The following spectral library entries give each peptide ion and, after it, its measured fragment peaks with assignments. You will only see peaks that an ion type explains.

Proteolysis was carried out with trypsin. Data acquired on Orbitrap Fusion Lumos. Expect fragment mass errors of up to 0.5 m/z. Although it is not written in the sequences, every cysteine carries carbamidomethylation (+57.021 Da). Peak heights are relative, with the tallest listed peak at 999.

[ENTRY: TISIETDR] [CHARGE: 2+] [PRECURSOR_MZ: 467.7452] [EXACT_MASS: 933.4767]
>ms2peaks
720.4 , 999 y6
187.2 , 287 a2
520.3 , 91 y4
633.4 , 70 y5
215.2 , 58 b2
391.2 , 33 y3
175.2 , 32 y1
702.5 , 26 y6-H2O
290.2 , 23 y2
Estimated probability: 99%

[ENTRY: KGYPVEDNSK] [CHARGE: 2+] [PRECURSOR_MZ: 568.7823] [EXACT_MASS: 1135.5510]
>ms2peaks
788.4 , 999 y7
559.6 , 586 precursor-H2O^2
1008.5 , 523 y9
951.5 , 215 y8
349.3 , 138 b3
771.5 , 115 b7-H2O or y7-NH3
990.6 , 97 b9
463.3 , 95 y4
476.3 , 92 y8^2
545.3 , 85 b5
467.5 , 84 y8-H2O^2
691.4 , 83 y6
903.5 , 80 b8
592.3 , 69 y5
348.3 , 63 y3
770.4 , 59 y7-H2O
186.1 , 57 b2
886.4 , 43 b8-NH3
574.3 , 40 y5-H2O
321.3 , 38 a3
973.5 , 36 b9-NH3
Estimated probability: 99%

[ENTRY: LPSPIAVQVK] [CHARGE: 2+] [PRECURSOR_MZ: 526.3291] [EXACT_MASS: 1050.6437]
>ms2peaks
754.5 , 999 y7
841.6 , 814 y8
377.9 , 688 y7^2
470.0 , 609 y9^2
938.6 , 304 y9
544.4 , 243 y5
412.5 , 203 y8-H2O^2
508.3 , 190 b5
421.5 , 180 y8^2
657.5 , 150 y6
211.2 , 129 b2
298.2 , 110 b3
473.3 , 103 y4
183.2 , 98 a2
280.2 , 50 b3-H2O
374.3 , 44 y3
Estimated probability: 99%